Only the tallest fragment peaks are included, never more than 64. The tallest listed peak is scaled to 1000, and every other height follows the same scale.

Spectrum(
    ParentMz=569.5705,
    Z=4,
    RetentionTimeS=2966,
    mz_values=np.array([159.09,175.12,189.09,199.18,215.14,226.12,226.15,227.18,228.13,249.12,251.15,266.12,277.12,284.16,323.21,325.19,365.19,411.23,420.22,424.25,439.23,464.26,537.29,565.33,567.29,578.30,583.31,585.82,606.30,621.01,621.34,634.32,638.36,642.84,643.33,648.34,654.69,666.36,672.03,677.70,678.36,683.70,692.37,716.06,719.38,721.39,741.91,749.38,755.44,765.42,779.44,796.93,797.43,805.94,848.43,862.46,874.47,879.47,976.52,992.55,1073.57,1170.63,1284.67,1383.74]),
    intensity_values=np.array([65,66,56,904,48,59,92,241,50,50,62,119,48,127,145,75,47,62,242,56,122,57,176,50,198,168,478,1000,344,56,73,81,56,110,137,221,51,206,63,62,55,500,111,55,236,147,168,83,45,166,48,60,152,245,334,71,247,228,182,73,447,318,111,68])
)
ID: LLSTIHQVVNPPKELWGTSR
Confidence in the match: high
Modifications: none; Explained intensity: 78%; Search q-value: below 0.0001; Neutral mass: 2274.253 Da
Peak identities: immonium W 159.09 | y1+ 175.12 | ST internal 189.09 | a2+ 199.18 | TI internal 215.14 | PK internal 226.15 | b2+ 227.18 | QV internal 228.13 | IH internal 251.15 | HQ internal 266.12 | PPK internal 323.21 | HQV internal 365.19 | y4+ 420.22 | STIH internal 439.23 | HQVV internal 464.26 | y9++ 537.29 | PPKEL internal 565.33 | y15+++ 583.31 | y10++ 585.82 | y5+ 606.30 | y16+++ 621.01 | y16+++ isotope 621.34 | y11-NH3++ 634.32 | b17+++ 638.36 | y11++ 642.84 | y17+++ 654.69 | y18+++ 683.70 | y12++ 692.37 | y6+ 719.38 | y19+++ 721.39 | y13++ 741.91 | y14-H2O++ 796.93 | y14-NH3++ 797.43 | y14++ 805.94 | y7+ 848.43 | y15++ 874.47 | y8+ 976.52 | y9+ 1073.57 | y10+ 1170.63 | y11+ 1284.67 | y12+ 1383.74

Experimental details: The origin of the sample is Maribacter sp. MAR_2009_72. enzyme=trypsin. Tandem mass spectra were obtained on Q Exactive HF by means of HCD fragmentation.